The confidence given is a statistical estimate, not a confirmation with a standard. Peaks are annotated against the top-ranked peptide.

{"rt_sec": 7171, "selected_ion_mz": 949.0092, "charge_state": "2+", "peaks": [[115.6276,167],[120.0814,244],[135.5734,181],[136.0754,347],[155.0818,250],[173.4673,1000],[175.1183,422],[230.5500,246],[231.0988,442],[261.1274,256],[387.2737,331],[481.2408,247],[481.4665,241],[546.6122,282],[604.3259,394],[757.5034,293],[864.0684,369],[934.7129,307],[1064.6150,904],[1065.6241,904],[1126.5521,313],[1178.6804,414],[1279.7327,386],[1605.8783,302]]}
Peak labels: {"175.1183": "y_1", "387.2737": "y_3", "757.5034": "y_7", "1064.6150": "y_10", "231.0988": "b_2", "136.0754": "Imm-Y", "1065.6241": "y_10 isotope"}
Assignment: TELM(+15.99)QTLGSYGTIVLVR, 90%
Modified residues: oxidation on M4 | Formula: C83H141N21O27S | Theoretical neutral mass: 1896.0026 Da | Cleavages seen: 5 of 16 | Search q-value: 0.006 | Protein: Synaptojanin-2 (SYNJ2, O15056) | Residues: 913-929 | Species: Homo sapiens | Precursor neutral mass: 1896.004 Da | Residues whose order the peaks leave open: T1-E2, L3-L7, G8-Y10, G11-V14, L15-V16

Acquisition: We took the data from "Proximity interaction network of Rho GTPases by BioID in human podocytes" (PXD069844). The sample comes from Homo sapiens. Conditions of this sample: material: immortalized podocytes, streptavidin pulldown; treatment: BioID bait Rac1; genotype: nucleotide-free mutant. Protease: trypsin. The spectra were recorded on Orbitrap Fusion.